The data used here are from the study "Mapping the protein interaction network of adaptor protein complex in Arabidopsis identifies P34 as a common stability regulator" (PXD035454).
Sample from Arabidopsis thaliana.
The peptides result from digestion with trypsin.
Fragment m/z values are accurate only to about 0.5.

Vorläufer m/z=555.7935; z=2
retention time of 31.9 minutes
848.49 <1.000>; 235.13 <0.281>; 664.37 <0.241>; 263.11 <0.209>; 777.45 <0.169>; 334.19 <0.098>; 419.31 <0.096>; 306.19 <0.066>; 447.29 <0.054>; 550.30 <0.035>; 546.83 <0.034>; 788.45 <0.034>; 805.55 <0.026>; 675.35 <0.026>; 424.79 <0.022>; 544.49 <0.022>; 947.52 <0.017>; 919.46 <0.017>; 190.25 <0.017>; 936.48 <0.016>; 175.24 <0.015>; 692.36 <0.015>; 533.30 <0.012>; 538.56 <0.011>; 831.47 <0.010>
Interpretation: YVALNMLMR
Assignment confidence: near certain, 99%
Monoisotopic mass: 1109.5726 Da
Error: -0.1 ppm
Share of listed intensity explained: 95%
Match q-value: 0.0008
Residues whose order the peaks leave open: Y1-V2
Peak labels: 175.24 [y1] | 235.13 [a2] | 263.11 [b2] | 334.19 [b3] | 419.31 [y3] | 424.79 [y7 2+] | 447.29 [b4] | 544.49 [b5-NH3] | 546.83 [parent-H2O 2+] | 550.30 [y4] | 664.37 [y5] | 675.35 [b6-NH3] | 692.36 [b6] | 777.45 [y6] | 788.45 [b7-NH3] | 805.55 [b7] | 831.47 [y7-NH3] | 848.49 [y7] | 919.46 [b8-NH3] | 936.48 [b8]